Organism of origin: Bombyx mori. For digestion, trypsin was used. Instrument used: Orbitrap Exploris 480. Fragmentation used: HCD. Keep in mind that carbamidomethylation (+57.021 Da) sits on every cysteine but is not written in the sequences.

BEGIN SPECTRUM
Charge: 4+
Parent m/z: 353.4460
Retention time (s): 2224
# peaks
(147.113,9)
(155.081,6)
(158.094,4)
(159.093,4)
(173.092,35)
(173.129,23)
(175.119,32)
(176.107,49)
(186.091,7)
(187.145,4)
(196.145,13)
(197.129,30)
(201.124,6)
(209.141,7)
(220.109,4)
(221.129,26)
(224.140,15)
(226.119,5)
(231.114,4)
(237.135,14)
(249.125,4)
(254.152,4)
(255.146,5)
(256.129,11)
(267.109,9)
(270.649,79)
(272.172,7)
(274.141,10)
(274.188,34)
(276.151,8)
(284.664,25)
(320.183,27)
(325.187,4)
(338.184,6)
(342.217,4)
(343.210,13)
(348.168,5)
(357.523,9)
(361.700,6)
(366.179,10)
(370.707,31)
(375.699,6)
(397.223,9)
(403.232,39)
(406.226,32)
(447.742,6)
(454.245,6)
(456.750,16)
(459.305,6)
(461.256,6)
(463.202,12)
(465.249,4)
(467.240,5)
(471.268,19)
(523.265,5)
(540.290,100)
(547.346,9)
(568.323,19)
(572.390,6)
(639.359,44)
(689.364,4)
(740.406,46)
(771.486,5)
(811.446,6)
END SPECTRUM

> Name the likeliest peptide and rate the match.
QLVHVEHPQAPR, probability 99%

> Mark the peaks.
y1-17 158.094
y1 175.119
b2-18 224.140
y2-17 255.146
y2 272.172
y5-17(2+) 276.151
y5(2+) 284.664
y3 343.210
y9(3+) 357.523
y4-17 454.245
b4-17 461.256
y4 471.268
y5 568.323
b6-17 689.364
Likely also present: FTATVHEVR, charge 3, m/z 353.86; its peaks: b2 249.125, y2 274.188, y3 403.232, y4 540.290, y5 639.359, y6 740.406, y7 811.446